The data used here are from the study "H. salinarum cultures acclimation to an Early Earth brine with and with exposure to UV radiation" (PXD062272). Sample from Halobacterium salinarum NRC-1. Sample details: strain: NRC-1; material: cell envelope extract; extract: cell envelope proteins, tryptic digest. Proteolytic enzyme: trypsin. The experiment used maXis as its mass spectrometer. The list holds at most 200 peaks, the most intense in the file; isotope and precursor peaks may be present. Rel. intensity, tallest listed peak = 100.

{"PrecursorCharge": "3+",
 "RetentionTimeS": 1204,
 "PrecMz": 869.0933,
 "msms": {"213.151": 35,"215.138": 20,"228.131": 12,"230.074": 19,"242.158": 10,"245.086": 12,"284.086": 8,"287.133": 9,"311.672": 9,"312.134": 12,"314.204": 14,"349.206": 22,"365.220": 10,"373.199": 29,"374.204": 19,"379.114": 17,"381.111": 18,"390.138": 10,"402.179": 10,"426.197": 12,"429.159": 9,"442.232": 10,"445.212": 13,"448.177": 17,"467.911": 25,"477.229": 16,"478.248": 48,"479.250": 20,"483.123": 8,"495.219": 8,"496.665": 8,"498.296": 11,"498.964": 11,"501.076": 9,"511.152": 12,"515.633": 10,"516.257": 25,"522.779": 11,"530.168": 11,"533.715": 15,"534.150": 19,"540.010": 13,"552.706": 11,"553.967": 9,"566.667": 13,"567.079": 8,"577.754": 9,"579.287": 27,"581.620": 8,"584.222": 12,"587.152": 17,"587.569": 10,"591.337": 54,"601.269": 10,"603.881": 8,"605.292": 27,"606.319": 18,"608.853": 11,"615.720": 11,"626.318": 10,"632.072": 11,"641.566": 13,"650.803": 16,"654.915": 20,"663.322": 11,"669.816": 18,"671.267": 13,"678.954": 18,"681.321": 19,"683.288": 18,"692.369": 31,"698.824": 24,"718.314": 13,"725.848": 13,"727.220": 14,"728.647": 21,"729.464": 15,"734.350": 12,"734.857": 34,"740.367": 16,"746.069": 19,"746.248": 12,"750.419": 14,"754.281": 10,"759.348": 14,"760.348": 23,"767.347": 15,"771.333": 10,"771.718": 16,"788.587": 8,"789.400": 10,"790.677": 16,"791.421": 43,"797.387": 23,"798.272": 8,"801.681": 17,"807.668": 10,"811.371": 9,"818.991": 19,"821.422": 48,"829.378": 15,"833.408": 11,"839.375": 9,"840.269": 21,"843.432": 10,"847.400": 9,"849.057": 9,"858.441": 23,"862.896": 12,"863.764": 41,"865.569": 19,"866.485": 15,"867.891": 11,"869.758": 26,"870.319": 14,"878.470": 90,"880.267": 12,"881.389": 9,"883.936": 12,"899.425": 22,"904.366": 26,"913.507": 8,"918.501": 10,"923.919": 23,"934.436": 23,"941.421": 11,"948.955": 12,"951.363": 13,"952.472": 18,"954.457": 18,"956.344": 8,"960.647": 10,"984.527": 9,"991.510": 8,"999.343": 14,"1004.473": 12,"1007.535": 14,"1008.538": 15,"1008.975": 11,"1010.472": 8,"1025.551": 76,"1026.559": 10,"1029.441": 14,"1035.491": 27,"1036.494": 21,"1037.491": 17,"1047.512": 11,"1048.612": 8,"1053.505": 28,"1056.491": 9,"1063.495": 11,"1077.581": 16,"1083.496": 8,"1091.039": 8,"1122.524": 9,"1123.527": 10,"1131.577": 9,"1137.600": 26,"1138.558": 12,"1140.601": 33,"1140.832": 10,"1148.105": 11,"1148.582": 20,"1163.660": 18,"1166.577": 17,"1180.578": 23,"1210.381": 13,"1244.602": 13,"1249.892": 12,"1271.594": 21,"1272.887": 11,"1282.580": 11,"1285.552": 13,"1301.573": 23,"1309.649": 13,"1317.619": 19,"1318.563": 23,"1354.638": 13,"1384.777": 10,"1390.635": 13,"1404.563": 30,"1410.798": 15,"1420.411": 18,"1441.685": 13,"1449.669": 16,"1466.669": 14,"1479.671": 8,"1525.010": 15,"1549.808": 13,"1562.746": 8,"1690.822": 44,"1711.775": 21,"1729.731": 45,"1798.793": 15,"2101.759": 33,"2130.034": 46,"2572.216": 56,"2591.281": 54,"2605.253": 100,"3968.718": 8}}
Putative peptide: LEQAHIEMTINDANFSSLLETTK (confidence 99%)
Modifications: none | Explained intensity: 22% | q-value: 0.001 | Order not fixed by the main ion series: L1-A4, D12-A13, S16-L18, T21-K23
Peak identities:
349.206,y(3)+
478.248,y(4)+
591.337,y(5)+
878.470,y(8)+
1025.551,y(9)+
663.322,y(12)++
442.232,b(4)+
579.287,b(5)+
692.369,b(6)+
821.422,b(7)+
952.472,b(8)+
1053.505,b(9)+
1166.577,b(10)+
1466.669,b(13)+
1007.535,y(9)-H2O+
1008.538,y(9)-NH3+
883.936,y(16)-H2O++
948.955,y(17)-NH3++
934.436,b(8)-H2O+
1035.491,b(9)-H2O+
1148.582,b(10)-H2O+
1449.669,b(13)-NH3+
1562.746,b(14)-H2O+
899.425,b(16)-NH3++
215.138,a(2)+
314.204,int. SLL
479.250,y(4)+ M+1
1026.559,y(9)+ M+1
1036.494,b(9)-H2O+ M+1
1037.491,b(9)-H2O+ M+2